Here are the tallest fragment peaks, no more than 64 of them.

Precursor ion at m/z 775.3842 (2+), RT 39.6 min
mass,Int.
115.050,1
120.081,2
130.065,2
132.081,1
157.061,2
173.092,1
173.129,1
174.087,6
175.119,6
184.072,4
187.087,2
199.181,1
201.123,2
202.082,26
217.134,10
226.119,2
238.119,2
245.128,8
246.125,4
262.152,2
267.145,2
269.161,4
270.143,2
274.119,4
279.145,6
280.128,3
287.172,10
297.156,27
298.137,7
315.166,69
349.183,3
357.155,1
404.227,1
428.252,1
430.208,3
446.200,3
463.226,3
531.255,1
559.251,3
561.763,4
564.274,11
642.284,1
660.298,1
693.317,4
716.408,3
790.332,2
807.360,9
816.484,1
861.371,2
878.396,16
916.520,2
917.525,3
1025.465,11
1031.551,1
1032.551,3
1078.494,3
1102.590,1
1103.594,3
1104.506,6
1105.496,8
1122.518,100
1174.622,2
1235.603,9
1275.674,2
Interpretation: NSLLPFANETNSSR, probability 99%
Mods: none
Molecular formula: C65H104N20O24
Precursor mass error: +0.4 ppm
Intensity explained: 84%
Bonds covered: 12 of 13
Matched peaks: 1122.518 -> y10, 315.166 -> b3, 297.156 -> b3-H2O, 202.082 -> b2, 878.396 -> y8, 564.274 -> y5, 1025.465 -> y9, 287.172 -> a3, 217.134 -> internal PF-CO, 807.360 -> y7, 1235.603 -> y11, 1105.496 -> y10-NH3, 245.128 -> internal PF, 298.137 -> b3-NH3, 175.119 -> y1, 174.087 -> a2, 1104.506 -> y10-H2O, 561.763 -> y10++, 693.317 -> y6, 184.072 -> b2-H2O, 430.208 -> internal PFAN, 559.251 -> internal PFANE, 446.200 -> y4-NH3, 349.183 -> y3, 463.226 -> y4, 790.332 -> y7-NH3, 201.123 -> internal SL, 262.152 -> y2, 861.371 -> y8-NH3, 120.081 -> F immonium, 428.252 -> b4, 173.129 -> internal SL-CO, 660.298 -> internal PFANET

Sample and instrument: Experimental condition: run type: standard. How were the ions fragmented? By HCD. Sample: chemically synthesised peptides.